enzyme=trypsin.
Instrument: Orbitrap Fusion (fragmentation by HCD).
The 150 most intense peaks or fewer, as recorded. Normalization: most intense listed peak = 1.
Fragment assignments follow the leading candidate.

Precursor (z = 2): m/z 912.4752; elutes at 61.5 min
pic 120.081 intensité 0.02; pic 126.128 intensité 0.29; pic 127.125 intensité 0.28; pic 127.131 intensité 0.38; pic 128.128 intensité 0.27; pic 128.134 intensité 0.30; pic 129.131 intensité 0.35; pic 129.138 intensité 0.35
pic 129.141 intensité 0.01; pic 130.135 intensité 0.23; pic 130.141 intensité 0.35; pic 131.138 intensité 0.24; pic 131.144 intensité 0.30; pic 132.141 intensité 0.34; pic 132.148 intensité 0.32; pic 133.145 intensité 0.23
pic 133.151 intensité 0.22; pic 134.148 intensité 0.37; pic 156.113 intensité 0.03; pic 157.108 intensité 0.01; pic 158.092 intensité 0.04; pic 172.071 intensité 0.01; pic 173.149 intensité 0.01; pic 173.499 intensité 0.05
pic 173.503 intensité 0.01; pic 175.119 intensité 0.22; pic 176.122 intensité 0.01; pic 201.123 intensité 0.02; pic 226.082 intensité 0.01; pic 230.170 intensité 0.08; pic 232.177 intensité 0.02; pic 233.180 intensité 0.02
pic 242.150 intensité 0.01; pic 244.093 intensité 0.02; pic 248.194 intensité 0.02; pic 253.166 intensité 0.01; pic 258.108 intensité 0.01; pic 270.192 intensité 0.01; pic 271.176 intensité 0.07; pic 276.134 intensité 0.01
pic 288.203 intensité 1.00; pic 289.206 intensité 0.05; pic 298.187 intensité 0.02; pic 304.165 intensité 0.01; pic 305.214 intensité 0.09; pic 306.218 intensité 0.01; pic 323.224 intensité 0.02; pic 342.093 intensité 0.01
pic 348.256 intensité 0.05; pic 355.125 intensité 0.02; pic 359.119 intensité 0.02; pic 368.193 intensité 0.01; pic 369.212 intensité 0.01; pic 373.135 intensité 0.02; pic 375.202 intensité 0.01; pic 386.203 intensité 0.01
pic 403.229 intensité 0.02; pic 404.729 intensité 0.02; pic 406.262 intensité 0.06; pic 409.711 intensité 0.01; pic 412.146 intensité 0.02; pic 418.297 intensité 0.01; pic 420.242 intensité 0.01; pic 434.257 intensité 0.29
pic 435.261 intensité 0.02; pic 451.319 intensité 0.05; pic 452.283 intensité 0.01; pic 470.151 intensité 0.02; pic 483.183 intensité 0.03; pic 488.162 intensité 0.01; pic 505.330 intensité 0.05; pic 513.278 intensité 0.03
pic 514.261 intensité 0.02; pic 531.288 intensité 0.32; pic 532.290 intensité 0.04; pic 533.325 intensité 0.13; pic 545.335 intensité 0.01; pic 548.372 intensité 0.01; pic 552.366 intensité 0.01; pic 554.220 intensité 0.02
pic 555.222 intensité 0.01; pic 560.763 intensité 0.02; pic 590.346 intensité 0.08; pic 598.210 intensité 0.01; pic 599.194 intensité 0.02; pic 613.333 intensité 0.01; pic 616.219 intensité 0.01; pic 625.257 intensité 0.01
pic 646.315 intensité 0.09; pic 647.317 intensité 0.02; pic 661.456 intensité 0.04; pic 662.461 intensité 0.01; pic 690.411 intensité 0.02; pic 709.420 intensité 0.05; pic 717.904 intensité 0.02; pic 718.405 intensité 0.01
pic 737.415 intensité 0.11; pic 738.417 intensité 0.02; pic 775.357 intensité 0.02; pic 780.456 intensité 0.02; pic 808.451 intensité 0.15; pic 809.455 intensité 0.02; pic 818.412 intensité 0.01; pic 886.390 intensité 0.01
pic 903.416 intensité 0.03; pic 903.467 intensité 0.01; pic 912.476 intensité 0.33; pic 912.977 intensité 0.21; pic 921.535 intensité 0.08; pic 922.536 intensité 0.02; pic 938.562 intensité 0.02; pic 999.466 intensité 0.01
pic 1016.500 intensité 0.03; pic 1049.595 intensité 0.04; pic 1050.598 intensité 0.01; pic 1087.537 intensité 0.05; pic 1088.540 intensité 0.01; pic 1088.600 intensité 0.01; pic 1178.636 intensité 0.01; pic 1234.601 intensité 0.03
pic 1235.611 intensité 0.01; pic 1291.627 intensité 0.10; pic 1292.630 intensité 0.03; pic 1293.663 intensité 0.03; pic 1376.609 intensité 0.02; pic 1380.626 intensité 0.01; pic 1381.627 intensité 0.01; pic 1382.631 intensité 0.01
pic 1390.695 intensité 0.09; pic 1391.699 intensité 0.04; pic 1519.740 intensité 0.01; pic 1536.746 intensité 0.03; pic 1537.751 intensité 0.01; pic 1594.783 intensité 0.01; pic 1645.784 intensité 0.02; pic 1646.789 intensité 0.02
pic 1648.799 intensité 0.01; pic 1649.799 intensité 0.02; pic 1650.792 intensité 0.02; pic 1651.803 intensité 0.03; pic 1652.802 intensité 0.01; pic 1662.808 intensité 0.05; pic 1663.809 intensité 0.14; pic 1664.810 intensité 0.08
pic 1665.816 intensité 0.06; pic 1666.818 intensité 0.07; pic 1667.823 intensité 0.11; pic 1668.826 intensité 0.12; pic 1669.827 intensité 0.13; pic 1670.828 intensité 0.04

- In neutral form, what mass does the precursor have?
  By the relation M = (m/z − 1.00728) × 2, M is 1822.936 Da.

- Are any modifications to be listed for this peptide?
  Yes, modified as follows: a TMTpro tag on the N-terminus.

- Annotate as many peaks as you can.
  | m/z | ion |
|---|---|
| 120.081 | Imm-F |
| 126.128 | reporter |
| 127.125 | reporter |
| 127.131 | reporter |
| 128.128 | reporter |
| 128.134 | reporter |
| 129.131 | reporter |
| 129.138 | reporter |
| 129.141 | reporter |
| 130.135 | reporter |
| 130.141 | reporter |
| 131.138 | reporter |
| 131.144 | reporter |
| 132.141 | reporter |
| 132.148 | reporter |
| 133.145 | reporter |
| 133.151 | reporter |
| 134.148 | reporter |
| 157.108 | y1-H2O |
| 158.092 | y1-NH3 |
| 175.119 | y1 |
| 176.122 | y1 13C |
| 242.150 | int LQ |
| 244.093 | int DQ |
| 258.108 | int QE |
| 270.192 | y2-H2O |
| 271.176 | y2-NH3 |
| 276.134 | int GFA |
| 288.203 | y2 |
| 289.206 | y2 13C |
| 304.165 | int VGF |
| 305.214 | intact tag |
| 306.218 | intact tag 13C |
| 355.125 | int QED-H2O |
| 359.119 | int DQD |
| 373.135 | int QED |
| 375.202 | int VGFA |
| 386.203 | y3-NH3 |
| 403.229 | y3 |
| 406.262 | a1 |
| 434.257 | b1 |
| 435.261 | b1 13C |
| 488.162 | int EDQD |
| 505.330 | a2 |
| 513.278 | y4-H2O |
| 514.261 | y4-NH3 |
| 531.288 | y4 |
| 532.290 | y4 13C |
| 533.325 | b2 |
| 590.346 | b3 |
| 646.315 | y5 |
| 647.317 | y5 13C |
| 709.420 | a4 |
| 737.415 | b4 |
| 738.417 | b4 13C |
| 775.357 | y6 |
| 780.456 | a5 |
| 808.451 | b5 |
| 809.455 | b5 13C |
| 886.390 | y7-NH3 |
| 903.416 | y7 |
| 903.467 | p-H2O^2 |
| 912.476 | p^2 |
| 912.977 | p^2 13C |
| 921.535 | b6 |
| 922.536 | b6 13C |
| 999.466 | y8-NH3 |
| 1016.500 | y8 |
| 1049.595 | b7 |
| 1050.598 | b7 13C |
| 1087.537 | y9 |
| 1088.540 | y9 13C |
| 1178.636 | b8 |
| 1234.601 | y10 |
| 1235.611 | y10 13C |
| 1291.627 | y11 |
| 1292.630 | y11 13C |
| 1293.663 | b9 |
| 1390.695 | y12 |
| 1391.699 | y12 13C |
| 1536.746 | b11 |
| 1537.751 | b11 13C |

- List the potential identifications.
  [TMTpro]-EVGFALQEDQDIR
ID confidence: confident

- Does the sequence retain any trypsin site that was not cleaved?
  None were missed.